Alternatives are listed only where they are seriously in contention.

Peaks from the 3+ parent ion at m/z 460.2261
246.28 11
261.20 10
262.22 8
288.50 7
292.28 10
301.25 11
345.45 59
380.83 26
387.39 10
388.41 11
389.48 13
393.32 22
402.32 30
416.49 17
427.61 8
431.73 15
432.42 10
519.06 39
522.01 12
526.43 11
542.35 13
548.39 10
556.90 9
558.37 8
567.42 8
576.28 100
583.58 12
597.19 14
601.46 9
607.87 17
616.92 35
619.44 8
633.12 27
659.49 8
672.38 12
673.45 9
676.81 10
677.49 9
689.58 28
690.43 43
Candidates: {"[Carbamidomethyl]-STSGGTAALGC[Carbamidomethyl]LVK": "35%"}
Peaks accounted for: 576.28 -> y5+ | 345.45 -> y6++ or b8++ | 690.43 -> b8+ | 519.06 -> y4+ | 616.92 -> b13++ | 402.32 -> b9++ | 689.58 -> y6+ | 380.83 -> y7++ | 416.49 -> y8++ | 672.38 -> y6-NH3+ or b8-H2O+ | 246.28 -> y2+ or b2+ | 548.39 -> b6+ | 619.44 -> b7+

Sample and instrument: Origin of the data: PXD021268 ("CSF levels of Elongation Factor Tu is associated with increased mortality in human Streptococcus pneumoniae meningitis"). Organism of origin: Homo sapiens. Sample details: material: cerebrospinal fluid; clinical group: pneumococcal meningitis; time: hospital admission, before antibiotics. Peptides were generated by digestion with trypsin. Note that the data were acquired on LTQ Orbitrap with CID fragmentation. Expect fragment mass errors of up to 0.5 m/z.